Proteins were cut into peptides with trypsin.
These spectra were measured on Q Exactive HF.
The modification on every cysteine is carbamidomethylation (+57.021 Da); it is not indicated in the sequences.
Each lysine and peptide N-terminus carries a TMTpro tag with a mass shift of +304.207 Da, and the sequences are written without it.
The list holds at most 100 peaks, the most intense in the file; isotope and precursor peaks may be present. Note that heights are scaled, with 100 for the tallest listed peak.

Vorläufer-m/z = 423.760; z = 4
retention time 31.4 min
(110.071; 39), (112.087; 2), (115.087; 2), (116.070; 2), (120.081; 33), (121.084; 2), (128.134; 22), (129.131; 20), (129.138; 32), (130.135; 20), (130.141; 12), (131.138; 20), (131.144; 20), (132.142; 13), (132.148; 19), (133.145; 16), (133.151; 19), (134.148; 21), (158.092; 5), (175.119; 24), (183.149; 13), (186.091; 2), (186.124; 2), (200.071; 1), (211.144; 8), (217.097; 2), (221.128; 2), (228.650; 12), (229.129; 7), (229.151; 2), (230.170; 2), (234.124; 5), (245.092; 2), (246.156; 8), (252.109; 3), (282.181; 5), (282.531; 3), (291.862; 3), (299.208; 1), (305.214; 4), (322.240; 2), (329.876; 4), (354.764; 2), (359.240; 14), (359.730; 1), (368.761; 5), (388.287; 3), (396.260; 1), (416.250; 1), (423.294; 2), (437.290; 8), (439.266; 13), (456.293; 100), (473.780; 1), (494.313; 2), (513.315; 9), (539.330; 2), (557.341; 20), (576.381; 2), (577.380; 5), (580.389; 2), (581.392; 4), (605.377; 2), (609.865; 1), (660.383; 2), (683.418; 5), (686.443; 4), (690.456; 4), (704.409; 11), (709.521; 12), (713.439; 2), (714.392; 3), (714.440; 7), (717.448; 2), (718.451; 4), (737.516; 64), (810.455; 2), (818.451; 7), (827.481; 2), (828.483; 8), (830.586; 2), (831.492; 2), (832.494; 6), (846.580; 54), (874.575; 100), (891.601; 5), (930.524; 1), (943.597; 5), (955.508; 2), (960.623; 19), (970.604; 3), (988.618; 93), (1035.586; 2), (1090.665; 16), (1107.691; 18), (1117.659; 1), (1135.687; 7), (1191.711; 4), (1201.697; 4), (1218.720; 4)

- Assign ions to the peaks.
  175.119 (y1 +R); 246.156 (y2 +A); 359.240 (y3 +L); 456.293 (y4 +P); 228.650 (y4^2+); 557.341 (y5 +T); 704.409 (y6 +F); 818.451 (y7 +N); 955.508 (y8 +H); 737.516 (b1 +K); 874.575 (b2 +H); 988.618 (b3 +N); 1135.687 (b4 +F); 158.092 (y1-NH3); 229.129 (y2-NH3); 439.266 (y4-NH3); 539.330 (y5-H2O); 970.604 (b3-H2O); 1218.720 (b5-H2O); 609.865 (b5-H2O^2+); 709.521 (a1); 846.580 (a2); 960.623 (a3); 1107.691 (a4); 183.149 (int(PL-CO)); 211.144 (int(PL)); 252.109 (int(HN)); 282.181 (int(PLA)); 110.071 (H immonium); 112.087 (R-NH3 immonium); 120.081 (F immonium); 305.214 (whole tag); 128.134 (reporter ion); 129.131 (reporter ion); 129.138 (reporter ion); 130.135 (reporter ion); 130.141 (reporter ion); 131.138 (reporter ion); 131.144 (reporter ion); 132.142 (reporter ion); 132.148 (reporter ion); 133.145 (reporter ion); 133.151 (reporter ion); 134.148 (reporter ion); 121.084 (F immonium 13C); 229.151 (y4^2+ 13C)

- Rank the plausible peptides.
  KHNFTPLAR - 99%

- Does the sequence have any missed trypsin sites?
  Count: 1. Location: after K1.

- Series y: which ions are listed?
  y1, y2, y3, y4, y5, y6, y7 and y8.

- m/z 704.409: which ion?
  At m/z 704.409 the ion is y6, which denotes the last 6 residues (FTPLAR), charge 1+.